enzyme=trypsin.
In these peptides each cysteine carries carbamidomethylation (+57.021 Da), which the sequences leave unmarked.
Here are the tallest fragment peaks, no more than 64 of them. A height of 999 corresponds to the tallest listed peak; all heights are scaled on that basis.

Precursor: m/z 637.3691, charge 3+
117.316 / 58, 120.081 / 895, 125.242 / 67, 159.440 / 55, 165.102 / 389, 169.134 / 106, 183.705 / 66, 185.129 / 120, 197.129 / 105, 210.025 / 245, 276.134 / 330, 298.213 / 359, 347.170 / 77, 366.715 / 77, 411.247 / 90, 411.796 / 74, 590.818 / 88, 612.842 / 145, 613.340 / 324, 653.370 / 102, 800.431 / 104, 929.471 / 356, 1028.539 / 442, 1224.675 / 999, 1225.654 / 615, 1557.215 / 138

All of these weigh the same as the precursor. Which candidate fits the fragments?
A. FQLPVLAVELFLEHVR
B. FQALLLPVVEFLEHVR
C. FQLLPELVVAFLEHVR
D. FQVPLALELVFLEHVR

B fits best. Ion matches (b and y): 4 for A, 9 for B, 4 for C and 4 for D.

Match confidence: 0.99
Peak annotations: 120.081: immonium F, 169.134: int PV-CO, 185.129: int AL, 197.129: int PV, 276.134: b2+, 298.213: int ALL, 347.170: b3+, 411.247: y3+, 612.842: y10++, 653.370: y5+, 800.431: y6+, 929.471: y7+, 1028.539: y8+, 1224.675: y10+